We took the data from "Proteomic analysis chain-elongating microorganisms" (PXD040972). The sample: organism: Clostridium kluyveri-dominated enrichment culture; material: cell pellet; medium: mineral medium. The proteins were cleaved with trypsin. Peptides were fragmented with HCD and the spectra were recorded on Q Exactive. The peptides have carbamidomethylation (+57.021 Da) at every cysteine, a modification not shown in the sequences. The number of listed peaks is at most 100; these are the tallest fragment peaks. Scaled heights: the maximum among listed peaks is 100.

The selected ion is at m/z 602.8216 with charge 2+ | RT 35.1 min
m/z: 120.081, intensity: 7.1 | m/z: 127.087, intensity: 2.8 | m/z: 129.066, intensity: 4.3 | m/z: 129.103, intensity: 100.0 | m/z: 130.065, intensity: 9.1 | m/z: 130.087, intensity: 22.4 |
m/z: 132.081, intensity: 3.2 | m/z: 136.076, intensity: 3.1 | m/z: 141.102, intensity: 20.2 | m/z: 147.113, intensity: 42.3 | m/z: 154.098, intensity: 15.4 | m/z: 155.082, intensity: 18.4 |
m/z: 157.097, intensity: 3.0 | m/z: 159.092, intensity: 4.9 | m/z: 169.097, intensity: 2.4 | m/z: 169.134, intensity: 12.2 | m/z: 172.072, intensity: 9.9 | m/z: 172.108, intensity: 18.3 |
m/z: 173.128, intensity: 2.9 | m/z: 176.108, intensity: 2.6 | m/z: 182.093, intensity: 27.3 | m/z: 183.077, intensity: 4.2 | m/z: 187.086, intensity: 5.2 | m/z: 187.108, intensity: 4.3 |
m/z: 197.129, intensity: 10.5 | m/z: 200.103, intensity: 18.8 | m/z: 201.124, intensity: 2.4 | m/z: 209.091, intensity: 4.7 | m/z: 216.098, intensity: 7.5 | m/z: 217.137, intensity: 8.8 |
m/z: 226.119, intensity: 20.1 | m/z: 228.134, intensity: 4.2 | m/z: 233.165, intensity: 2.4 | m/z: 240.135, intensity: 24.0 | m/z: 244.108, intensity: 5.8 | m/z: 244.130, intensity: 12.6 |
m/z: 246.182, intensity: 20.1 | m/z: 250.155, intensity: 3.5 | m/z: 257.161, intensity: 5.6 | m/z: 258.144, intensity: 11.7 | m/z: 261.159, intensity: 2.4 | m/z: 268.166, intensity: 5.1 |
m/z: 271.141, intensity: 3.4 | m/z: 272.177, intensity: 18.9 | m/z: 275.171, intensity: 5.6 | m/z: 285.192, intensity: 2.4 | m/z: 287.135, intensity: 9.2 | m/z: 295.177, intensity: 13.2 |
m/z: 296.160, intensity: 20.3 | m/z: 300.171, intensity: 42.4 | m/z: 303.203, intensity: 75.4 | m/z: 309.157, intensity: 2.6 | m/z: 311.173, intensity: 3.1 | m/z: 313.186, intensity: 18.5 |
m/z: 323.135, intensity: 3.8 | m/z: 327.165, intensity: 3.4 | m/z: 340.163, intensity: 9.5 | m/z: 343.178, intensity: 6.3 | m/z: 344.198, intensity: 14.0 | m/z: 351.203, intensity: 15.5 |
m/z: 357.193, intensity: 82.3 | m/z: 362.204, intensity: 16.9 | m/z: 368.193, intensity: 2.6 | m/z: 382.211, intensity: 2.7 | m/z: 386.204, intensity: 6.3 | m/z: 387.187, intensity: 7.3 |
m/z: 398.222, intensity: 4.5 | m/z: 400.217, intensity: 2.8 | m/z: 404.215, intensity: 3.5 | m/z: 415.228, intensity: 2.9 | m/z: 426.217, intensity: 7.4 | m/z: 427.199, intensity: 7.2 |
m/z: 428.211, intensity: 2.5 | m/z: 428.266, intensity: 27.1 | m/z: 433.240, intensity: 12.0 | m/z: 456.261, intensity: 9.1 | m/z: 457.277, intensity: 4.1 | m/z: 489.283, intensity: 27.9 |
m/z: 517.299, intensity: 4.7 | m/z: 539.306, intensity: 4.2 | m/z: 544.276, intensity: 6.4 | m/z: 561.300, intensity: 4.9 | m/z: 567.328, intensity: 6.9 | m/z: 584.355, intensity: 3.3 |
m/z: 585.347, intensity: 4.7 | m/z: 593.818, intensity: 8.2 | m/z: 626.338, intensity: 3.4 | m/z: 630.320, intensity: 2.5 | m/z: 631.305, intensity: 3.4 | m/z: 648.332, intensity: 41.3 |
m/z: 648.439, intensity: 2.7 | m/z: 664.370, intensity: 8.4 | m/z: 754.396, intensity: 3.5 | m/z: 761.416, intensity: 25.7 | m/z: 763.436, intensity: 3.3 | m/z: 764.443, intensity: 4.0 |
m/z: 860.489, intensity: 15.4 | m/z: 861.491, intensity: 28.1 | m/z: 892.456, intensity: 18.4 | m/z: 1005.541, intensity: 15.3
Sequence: QALMLSQASQK
Match confidence: confident
Elemental formula: C50H89N15O17S
Theoretical neutral mass: 1203.6282 Da
Precursor error: +0.4 ppm
Backbone bonds with an ion: 9 of 10
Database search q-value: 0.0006
Order taken from the database: Q1-A2
Identified fragments: 147.11 y1, 275.17 y2, 362.20 y3, 433.24 y4, 561.30 y5, 648.33 y6, 761.42 y7, 892.46 y8, 1005.54 y9, 200.10 b2, 313.19 b3, 129.10 y1-H2O, 130.09 y1-NH3, 257.16 y2-H2O, 258.14 y2-NH3, 415.23 y4-H2O, 544.28 y5-NH3, 630.32 y6-H2O, 631.31 y6-NH3, 182.09 b2-H2O, 183.08 b2-NH3, 295.18 b3-H2O, 296.16 b3-NH3, 426.22 b4-H2O, 427.20 b4-NH3, 539.31 b5-H2O, 626.34 b6-H2O, 754.40 b7-H2O, 172.11 a2, 285.19 a3, 593.82 parent-H2O++, 287.14 int. SQA, 400.22 int. LSQA